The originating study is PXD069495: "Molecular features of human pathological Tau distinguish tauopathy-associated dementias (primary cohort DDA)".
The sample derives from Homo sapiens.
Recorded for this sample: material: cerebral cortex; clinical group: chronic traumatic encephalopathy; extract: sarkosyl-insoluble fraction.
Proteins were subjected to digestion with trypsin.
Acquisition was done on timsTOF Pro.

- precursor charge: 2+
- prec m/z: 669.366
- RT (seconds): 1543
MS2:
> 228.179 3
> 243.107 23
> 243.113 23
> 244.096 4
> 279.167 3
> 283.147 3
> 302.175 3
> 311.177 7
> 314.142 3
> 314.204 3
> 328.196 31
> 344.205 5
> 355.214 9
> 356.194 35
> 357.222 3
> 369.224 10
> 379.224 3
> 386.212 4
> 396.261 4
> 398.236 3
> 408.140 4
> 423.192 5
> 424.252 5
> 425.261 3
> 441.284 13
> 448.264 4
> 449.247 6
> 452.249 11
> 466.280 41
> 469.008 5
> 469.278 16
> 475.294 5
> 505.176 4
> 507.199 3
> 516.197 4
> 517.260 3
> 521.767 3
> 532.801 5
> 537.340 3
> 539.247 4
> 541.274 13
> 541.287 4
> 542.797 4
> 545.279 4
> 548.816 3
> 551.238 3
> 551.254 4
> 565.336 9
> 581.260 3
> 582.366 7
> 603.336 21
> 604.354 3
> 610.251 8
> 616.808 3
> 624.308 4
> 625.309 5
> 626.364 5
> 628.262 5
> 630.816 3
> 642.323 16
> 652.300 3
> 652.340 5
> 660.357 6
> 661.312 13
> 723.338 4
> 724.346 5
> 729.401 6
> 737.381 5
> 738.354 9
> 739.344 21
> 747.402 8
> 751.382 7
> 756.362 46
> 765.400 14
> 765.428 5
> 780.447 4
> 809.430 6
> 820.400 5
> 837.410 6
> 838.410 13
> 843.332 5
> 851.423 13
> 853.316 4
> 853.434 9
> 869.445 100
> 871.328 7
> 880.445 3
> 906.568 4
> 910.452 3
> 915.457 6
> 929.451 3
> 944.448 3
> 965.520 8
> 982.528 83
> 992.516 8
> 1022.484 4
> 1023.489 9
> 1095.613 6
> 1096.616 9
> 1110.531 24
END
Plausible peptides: {"AGNILLNTEGHAK": "firm"}
Modified residues: none
Intensity explained: 50%
Observed mass: 1336.717 Da
Residues whose order the peaks leave open: A1-N3, E9-G10, H11-K13
Explained peaks: 243.11 -> b3, 328.20 -> a4, 355.21 -> y3, 356.19 -> b4, 441.28 -> a5, 452.25 -> b5-NH3, 469.28 -> b5, 541.27 -> y5, 565.34 -> b6-NH3, 582.37 -> b6, 624.31 -> y6-H2O, 642.32 -> y6, 660.36 -> prec-H2O(2+), 738.35 -> y7-H2O, 739.34 -> y7-NH3, 756.36 -> y7, 851.42 -> y8-H2O, 869.45 -> y8, 965.52 -> b10-H2O, 982.53 -> y9, 1095.61 -> y10